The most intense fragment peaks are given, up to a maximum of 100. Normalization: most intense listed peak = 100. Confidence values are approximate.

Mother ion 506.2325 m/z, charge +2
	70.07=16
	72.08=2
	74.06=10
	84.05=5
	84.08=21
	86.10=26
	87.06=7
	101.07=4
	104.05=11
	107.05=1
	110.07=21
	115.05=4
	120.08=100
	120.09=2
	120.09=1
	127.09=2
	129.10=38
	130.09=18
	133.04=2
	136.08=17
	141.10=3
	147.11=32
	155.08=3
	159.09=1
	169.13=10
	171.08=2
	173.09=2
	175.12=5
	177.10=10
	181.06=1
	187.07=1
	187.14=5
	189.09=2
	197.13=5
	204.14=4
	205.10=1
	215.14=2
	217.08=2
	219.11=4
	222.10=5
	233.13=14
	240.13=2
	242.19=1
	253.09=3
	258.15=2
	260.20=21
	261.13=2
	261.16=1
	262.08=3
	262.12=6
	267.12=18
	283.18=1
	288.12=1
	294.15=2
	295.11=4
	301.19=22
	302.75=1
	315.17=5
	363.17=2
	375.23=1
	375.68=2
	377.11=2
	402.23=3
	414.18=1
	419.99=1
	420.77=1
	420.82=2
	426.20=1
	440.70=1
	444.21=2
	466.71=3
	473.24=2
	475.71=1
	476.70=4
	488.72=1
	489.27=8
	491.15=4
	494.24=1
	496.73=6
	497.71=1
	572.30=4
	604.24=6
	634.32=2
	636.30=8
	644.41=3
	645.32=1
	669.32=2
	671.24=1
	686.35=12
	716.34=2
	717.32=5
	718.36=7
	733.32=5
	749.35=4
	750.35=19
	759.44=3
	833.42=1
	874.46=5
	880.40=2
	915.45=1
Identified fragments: 84.08 = immonium K-NH3, 86.10 = immonium L/I, 87.06 = a2, 104.05 = immonium M, 115.05 = b2, 120.08 = immonium F, 129.10 = y1-H2O, 130.09 = y1-NH3, 147.11 = y1, 177.10 = int(GF-CO), 205.10 = int(GF), 242.19 = y2-H2O, 260.20 = y2, 262.08 = int(NM[+15.9949]), 262.12 = b3, 375.23 = y3, 375.68 = y6++, 377.11 = int(M[+15.9949]ND), 440.70 = y7-NH3++, 489.27 = y4, 491.15 = int(NM[+15.9949]ND), 572.30 = y5-CH4SO, 636.30 = y5, 686.35 = y6-CH4SO, 733.32 = y6-NH3, 750.35 = y6, 880.40 = y7-NH3
Peptide matches:
- GGFNM[+15.9949]NDIK (99%)
Modifications: oxidation on M5; Elemental formula: C42H66N12O15S; Calculated mass: 1010.4491 Da; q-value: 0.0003; Organism: Drosophila melanogaster; Observed mass: 1010.450 Da; Residues whose order the peaks leave open: none

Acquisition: The sample analysed here came from Drosophila melanogaster. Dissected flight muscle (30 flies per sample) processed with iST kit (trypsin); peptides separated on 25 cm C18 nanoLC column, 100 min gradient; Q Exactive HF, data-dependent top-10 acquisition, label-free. The enzyme used for digestion was trypsin. The spectra come from Q Exactive HF, and fragmentation was by HCD.